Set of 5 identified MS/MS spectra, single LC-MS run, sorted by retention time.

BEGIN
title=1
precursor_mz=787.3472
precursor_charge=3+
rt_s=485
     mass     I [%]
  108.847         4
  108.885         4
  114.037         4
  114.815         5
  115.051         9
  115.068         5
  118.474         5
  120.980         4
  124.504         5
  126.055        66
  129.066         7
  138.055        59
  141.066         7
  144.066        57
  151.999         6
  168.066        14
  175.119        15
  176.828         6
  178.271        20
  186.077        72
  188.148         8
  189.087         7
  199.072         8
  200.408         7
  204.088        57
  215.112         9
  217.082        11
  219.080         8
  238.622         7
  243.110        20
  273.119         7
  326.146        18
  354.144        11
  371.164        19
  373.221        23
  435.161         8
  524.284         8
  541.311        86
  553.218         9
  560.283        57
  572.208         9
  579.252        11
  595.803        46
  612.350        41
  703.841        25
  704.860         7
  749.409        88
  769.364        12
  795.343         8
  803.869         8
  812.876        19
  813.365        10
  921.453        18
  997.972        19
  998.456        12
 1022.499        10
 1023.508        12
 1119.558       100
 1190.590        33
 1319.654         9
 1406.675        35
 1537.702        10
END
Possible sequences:
* GAGGQSMSEAPTGDHAPAPTR, carrying O-linked sugar of composition HexNAc1Hex1 (+365.132 Da) at an undetermined site 90%
Peaks accounted for: 1119.558 = y11, 749.409 = y7, 541.311 = y5, 186.077 = oxonium HexNAc-H2O, 138.055 = oxonium HexNAc fragment, 204.088 = oxonium HexNAc, 560.283 = y11++, 144.066 = oxonium HexNAc fragment, 595.803 = y12++, 612.350 = y6, 1406.675 = y14, 1190.590 = y12, 703.841 = y14++, 373.221 = y3, 243.110 = b4, 812.876 = y16++, 371.164 = b5, 997.972 = Y0++, 921.453 = y9, 175.119 = y1, 168.066 = oxonium HexNAc-2H2O, 1023.508 = y10 isotope, 769.364 = y15++, 217.082 = internal SE, 354.144 = b5-NH3, 579.252 = internal PTGDHA, 1022.499 = y10, 1537.702 = y15, 115.051 = internal GG, 572.208 = b7-NH3, 1319.654 = y13, 803.869 = y16-H2O++, 219.080 = internal SM, 199.072 = internal SE-H2O, 524.284 = y5-NH3, 273.119 = internal GQS, 129.066 = b2, 189.087 = internal SE-CO

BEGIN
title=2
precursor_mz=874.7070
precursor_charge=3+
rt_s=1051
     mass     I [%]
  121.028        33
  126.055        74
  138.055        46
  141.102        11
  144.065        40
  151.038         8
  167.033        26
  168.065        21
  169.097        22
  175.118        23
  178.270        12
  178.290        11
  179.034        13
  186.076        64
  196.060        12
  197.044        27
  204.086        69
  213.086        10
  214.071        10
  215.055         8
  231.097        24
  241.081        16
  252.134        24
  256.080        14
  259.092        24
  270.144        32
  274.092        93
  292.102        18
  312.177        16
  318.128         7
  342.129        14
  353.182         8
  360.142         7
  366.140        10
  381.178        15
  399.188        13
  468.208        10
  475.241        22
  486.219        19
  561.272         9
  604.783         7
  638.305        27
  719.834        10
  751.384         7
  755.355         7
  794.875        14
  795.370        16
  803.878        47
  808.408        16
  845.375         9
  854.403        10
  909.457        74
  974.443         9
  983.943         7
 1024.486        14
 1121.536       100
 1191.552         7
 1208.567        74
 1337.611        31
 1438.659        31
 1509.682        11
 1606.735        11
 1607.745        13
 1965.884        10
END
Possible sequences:
* EETPATESPDTGLYYHR with O-linked sugar of composition HexNAc1Hex1NeuAc1 (+656.228 Da) (unlocalised) 90%
Peaks accounted for: 1121.536 = y9, 274.092 = oxonium NeuAc-H2O, 1208.567 = y10, 909.457 = y7, 204.086 = oxonium HexNAc, 186.076 = oxonium HexNAc-H2O, 803.878 = y14++, 138.055 = oxonium HexNAc fragment, 144.065 = oxonium HexNAc fragment, 270.144 = internal TPA, 1438.659 = y12, 1337.611 = y11, 638.305 = y4, 252.134 = internal TPA-H2O, 259.092 = b2, 231.097 = a2, 175.118 = y1, 475.241 = y3, 169.097 = internal PA, 168.065 = oxonium HexNAc-2H2O, 486.219 = internal PATES, 292.102 = oxonium NeuAc, 808.408 = y6, 312.177 = y2, 795.370 = y14-NH3++, 241.081 = b2-H2O, 342.129 = b3-H2O, 1024.486 = y8, 794.875 = y14-H2O++, 399.188 = internal ETPA, 1607.745 = y14 isotope, 141.102 = internal PA-CO, 1606.735 = y14, 1509.682 = y13, 854.403 = y15++, 719.834 = y12++, 213.086 = internal PD, 366.140 = oxonium HexHexNAc, 1965.884 = Y0, 561.272 = y9++, 604.783 = y10++, 1191.552 = y10-NH3, 318.128 = internal TES, 751.384 = y5, 360.142 = b3, 755.355 = y13++

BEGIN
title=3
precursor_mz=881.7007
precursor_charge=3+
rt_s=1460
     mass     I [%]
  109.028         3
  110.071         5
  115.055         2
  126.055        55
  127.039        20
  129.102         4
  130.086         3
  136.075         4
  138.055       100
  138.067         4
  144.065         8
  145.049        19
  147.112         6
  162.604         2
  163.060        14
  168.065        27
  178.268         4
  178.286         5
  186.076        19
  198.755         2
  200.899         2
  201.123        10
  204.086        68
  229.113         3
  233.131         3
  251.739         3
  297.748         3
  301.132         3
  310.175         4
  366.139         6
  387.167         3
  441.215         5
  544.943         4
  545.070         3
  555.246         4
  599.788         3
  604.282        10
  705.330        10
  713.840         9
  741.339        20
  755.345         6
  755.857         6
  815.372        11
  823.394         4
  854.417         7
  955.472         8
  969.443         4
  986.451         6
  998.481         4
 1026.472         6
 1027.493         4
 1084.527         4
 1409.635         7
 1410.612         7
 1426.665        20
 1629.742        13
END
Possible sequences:
* DLN[+1216.4229]ETIHYMYK 90%
Formula: C110H171N17O55S; Precursor error: -0.9 ppm; Intensity explained: 65%; Backbone bonds with an ion: 9 of 10; Protein match: Legumain (LGMN, Q99538); Residues: 165-175
Peaks accounted for: 138.055 = oxonium HexNAc fragment, 204.086 = oxonium HexNAc, 168.065 = oxonium HexNAc-2H2O, 1426.665 = Y0, 741.339 = y5, 186.076 = oxonium HexNAc-H2O, 1629.742 = Y1, 815.372 = Y1++, 201.123 = a2, 604.282 = y4, 713.840 = Y0++, 144.065 = oxonium HexNAc fragment, 955.472 = y7, 854.417 = y6, 986.451 = b8, 147.112 = y1, 366.139 = oxonium HexHexNAc, 441.215 = y3, 110.071 = Imm-H, 823.394 = b7, 129.102 = y1-H2O, 310.175 = y2, 969.443 = b8-NH3, 555.246 = b5-H2O, 136.075 = Imm-Y, 1084.527 = y8, 599.788 = y9++, 130.086 = y1-NH3

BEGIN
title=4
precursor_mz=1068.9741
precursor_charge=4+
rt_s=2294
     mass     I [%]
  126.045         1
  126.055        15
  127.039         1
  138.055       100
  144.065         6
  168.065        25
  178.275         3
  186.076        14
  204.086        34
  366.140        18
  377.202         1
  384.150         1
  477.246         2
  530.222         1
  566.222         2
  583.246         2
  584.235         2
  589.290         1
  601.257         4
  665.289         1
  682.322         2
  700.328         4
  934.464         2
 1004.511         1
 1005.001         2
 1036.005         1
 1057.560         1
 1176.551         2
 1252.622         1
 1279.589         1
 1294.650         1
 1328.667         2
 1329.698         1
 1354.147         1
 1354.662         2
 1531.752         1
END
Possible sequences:
* DGTQQAVPLEHPSSPWGLNLTEK, glycosylated (about 1769 Da of glycan, composition uncertain) 90%
Peaks accounted for: 138.055 = oxonium HexNAc fragment, 204.086 = oxonium HexNAc, 168.065 = oxonium HexNAc-2H2O, 366.140 = oxonium HexHexNAc, 186.076 = oxonium HexNAc-H2O, 144.065 = oxonium HexNAc fragment, 601.257 = b6, 700.328 = b7, 583.246 = b6-H2O, 1176.551 = b11, 682.322 = b7-H2O, 584.235 = b6-NH3, 477.246 = internal PLEH, 1328.667 = y12, 384.150 = b4-H2O, 1252.622 = Y0++, 377.202 = y3, 1057.560 = y9, 530.222 = b5, 1354.147 = Y1++

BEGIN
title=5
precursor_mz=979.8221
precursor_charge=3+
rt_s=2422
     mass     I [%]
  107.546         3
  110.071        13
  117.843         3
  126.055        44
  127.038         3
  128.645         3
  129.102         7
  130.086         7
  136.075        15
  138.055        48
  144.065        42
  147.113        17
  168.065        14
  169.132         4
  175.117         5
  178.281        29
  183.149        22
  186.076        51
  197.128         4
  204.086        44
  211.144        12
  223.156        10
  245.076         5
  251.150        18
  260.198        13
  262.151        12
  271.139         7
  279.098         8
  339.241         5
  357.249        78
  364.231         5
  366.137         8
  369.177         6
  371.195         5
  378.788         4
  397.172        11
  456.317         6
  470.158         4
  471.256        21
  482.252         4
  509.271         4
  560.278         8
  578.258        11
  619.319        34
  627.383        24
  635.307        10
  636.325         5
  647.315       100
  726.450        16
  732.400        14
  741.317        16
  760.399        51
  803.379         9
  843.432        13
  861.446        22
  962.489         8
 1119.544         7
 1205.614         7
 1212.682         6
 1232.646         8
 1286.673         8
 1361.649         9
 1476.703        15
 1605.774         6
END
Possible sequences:
* YDLSRPTASQLEDELQVGNVPLK with O-linked sugar of composition HexNAc1Hex1 (+365.132 Da); the site is not settled 90%
Peaks accounted for: 357.249 = y3, 186.076 = oxonium HexNAc-H2O, 138.055 = oxonium HexNAc fragment, 204.086 = oxonium HexNAc, 144.065 = oxonium HexNAc fragment, 627.383 = y6, 861.446 = y16-H2O++, 183.149 = internal PL-CO, 147.113 = y1, 726.450 = y7, 1476.703 = b13, 136.075 = Imm-Y, 168.065 = oxonium HexNAc-2H2O, 260.198 = y2, 211.144 = internal PL, 635.307 = b5, 803.379 = b14++, 1361.649 = b12, 1286.673 = Y0++, 560.278 = b10++, 366.137 = oxonium HexHexNAc, 1232.646 = b11, 279.098 = b2, 129.102 = y1-H2O, 1119.544 = b10, 130.086 = y1-NH3, 271.139 = internal VGN, 456.317 = y4, 371.195 = internal QLE, 245.076 = internal ED, 339.241 = y3-H2O, 197.128 = internal VP, 169.132 = internal VP-CO

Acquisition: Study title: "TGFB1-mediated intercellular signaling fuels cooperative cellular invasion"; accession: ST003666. The sample was prepared from Homo sapiens. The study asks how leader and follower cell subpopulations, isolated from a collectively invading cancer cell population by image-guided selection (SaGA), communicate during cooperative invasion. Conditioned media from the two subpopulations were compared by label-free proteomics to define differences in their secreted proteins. Conditions of this sample: material: conditioned medium; strain: follower subpopulation. Enzyme: trypsin. Mass spectrometer Thermo Orbitrap Fusion Lumos Tribrid, fragmentation HCD.